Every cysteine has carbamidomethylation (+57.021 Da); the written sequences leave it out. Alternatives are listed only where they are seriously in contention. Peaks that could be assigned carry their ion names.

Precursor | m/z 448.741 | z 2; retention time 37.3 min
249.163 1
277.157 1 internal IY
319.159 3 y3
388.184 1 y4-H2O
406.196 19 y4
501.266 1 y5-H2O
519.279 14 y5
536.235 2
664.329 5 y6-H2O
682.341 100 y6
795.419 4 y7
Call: TIYLSGDK
Estimated probability: 99%
PTMs: none
Formula: C40H65N9O14
Backbone bonds with an ion: 5 of 7
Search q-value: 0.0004
Neutral mass: 895.467 Da
Termini: one end was not made by the enzyme
Order taken from the database: G6-K8

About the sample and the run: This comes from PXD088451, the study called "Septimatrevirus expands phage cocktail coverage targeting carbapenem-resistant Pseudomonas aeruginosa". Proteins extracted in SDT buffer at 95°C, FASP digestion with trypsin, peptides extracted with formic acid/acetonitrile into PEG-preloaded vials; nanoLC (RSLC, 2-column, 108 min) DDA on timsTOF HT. Cleavage enzyme: trypsin. MS used: timsTOF HT.